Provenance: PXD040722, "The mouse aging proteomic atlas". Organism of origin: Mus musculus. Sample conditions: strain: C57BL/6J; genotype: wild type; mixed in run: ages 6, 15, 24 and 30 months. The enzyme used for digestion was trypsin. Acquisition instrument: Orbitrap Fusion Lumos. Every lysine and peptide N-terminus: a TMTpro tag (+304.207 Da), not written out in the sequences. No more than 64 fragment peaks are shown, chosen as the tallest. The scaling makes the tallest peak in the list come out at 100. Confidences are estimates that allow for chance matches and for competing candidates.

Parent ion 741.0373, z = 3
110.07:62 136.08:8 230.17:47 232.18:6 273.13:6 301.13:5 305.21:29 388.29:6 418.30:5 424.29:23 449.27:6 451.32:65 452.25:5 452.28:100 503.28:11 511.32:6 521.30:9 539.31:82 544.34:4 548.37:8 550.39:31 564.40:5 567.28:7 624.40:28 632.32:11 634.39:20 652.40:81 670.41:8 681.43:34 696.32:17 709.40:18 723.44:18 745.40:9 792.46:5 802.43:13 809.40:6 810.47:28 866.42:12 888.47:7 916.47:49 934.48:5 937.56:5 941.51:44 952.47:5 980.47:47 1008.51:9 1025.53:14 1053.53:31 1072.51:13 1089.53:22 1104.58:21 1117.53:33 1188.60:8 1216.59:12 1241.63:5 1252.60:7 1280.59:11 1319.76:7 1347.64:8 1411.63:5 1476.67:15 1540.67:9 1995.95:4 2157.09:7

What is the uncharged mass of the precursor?
Applying (m/z − 1.00728) × 3 yields 2220.090 Da.

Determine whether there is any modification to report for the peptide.
Yes. What should be reported: oxidation on M1.

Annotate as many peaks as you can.
451.32	y1
550.39	y2
681.43	y3
810.47	y4
941.51	y5
1104.58	y6
1241.63	y7
452.25	b1
567.28	b2
696.32	b3
809.40	b4
866.42	b5
980.47	b6
1117.53	b7
1280.59	b8
1411.63	b9
1540.67	b10
792.46	y4-H2O
503.28	b2-CH4SO
632.32	b3-CH4SO
745.40	b4-CH4SO
802.43	b5-CH4SO
916.47	b6-CH4SO
1053.53	b7-CH4SO
1216.59	b8-CH4SO
1347.64	b9-CH4SO
1476.67	b10-CH4SO
952.47	a6
1089.53	a7
1252.60	a8
110.07	imm. H
136.08	imm. Y
305.21	cleaved tag

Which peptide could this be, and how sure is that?
M(ox)DEIGNHYMEMVK [99%]

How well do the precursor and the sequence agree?
Since the calculated m/z is 741.0364, the error works out to +1.2 ppm.

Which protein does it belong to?
Protein POF1B (Pof1b, Q8K4L4), residues 451 to 463.